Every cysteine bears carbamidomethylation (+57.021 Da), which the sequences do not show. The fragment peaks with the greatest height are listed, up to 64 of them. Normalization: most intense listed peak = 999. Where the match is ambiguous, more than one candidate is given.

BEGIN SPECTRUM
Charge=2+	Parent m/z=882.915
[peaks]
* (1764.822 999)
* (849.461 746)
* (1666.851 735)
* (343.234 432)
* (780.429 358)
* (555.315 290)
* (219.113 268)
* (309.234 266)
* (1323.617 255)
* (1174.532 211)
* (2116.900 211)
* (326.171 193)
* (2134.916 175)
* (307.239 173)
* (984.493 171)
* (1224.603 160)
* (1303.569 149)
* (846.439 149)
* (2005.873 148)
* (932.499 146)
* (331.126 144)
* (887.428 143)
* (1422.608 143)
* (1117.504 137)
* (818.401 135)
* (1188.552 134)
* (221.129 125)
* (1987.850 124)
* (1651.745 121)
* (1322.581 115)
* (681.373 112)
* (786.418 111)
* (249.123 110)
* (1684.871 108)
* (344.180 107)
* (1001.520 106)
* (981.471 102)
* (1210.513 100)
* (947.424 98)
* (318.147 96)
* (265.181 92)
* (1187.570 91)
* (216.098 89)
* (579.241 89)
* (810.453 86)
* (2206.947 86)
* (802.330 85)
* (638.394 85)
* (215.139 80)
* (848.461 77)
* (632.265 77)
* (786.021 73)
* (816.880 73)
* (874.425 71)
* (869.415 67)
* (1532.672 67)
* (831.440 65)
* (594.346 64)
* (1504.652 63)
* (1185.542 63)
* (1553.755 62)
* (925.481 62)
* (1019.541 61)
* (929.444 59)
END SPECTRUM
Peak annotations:
- 215.139: b(2)
- 326.171: b(3)-H2O
- 343.234: y(3)
- 344.180: b(3)
- 555.315: y(5)
- 780.429: y(7)
- 818.401: b(7)
- 887.428: b(8)-H3PO4
- 947.424: y(8)
- 984.493: b(9)-H3PO4
- 1210.513: b(10)
- 1224.603: y(11)-H3PO4
- 1322.581: y(11)
- 1422.608: b(12)
- 1532.672: y(13)-H2O
- 1553.755: y(14)-H3PO4
- 1651.745: y(14)
- 1764.822: precursor
Candidates, best first:
#1 ITEVSCKS(+79.97)PQPDPVK	99%
Mods: phosphorylation on S8; Molecular formula: C72H122N19O28PS; Theoretical neutral mass: 1763.8165 Da; Bond coverage: 8 of 14; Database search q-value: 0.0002; From protein: Proliferation marker protein Ki-67 (MKI67, P46013); Protein positions: 1976-1990; Protein's organism: Homo sapiens; Order taken from the database: S5-K7, P9-Q10, P11-D12, P13-K15

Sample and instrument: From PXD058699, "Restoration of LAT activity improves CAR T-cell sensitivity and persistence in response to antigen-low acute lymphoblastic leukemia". Biological source: Homo sapiens. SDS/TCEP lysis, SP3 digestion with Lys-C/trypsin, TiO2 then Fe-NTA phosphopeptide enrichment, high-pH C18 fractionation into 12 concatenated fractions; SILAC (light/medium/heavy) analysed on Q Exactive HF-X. The protease used was trypsin. These spectra were measured on Q Exactive HF-X. Where isotope peaks gave a fragment's charge, it was converted to its singly charged m/z.